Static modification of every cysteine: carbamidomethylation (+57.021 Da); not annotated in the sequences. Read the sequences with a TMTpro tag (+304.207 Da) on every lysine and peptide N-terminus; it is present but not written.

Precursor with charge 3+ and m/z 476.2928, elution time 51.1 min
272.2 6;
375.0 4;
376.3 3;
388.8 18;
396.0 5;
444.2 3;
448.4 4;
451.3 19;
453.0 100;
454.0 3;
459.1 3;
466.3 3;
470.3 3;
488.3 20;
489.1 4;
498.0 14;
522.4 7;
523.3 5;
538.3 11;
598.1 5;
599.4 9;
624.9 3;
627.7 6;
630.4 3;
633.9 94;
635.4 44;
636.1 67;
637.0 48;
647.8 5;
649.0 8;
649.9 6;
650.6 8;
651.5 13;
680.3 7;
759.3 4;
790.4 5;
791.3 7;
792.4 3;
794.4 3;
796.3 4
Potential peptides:
- M[+15.9949]ALRPSK	secure
Modifications: oxidation on M1
Calculated monoisotopic mass: 1425.8623 Da
Matched intensity: 45%
Bond coverage: 6 of 6
Protein's organism: Mus musculus
Precursor neutral mass: 1425.857 Da
Assignments: 451.3 -> y1+, 538.3 -> y2+, 635.4 -> y3+, 453.0 -> y5++, 488.3 -> y6++, 636.1 -> b3+

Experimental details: The sample derives from Mus musculus. The peptides result from digestion with trypsin. Instrument used: Orbitrap Eclipse. Fragmentation used: CID. MS2 resolution: low (0.5 m/z tolerance).